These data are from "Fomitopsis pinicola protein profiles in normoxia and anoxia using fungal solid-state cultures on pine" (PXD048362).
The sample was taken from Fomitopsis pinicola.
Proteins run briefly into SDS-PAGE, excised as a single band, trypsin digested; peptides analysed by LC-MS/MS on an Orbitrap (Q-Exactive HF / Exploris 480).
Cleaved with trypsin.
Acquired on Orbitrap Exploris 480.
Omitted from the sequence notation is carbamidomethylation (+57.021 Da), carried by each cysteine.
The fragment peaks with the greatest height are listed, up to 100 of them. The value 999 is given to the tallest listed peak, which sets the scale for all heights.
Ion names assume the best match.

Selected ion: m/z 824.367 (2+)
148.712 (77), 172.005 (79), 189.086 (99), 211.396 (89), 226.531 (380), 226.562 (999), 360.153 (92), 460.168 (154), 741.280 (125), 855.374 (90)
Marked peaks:
m/z 189.09: b2+
m/z 360.15: b4+
m/z 460.17: y4+
m/z 741.28: y7+
Candidate sequences:
#1 TSGNYATVIGHSPDDN | probable
Formula: C68H102N20O28
Calculated monoisotopic mass: 1646.7172 Da
Cleavages seen: 4 of 15
Protein match: Uncharacterized protein (FOMPIDRAFT_1047141, S8EF56)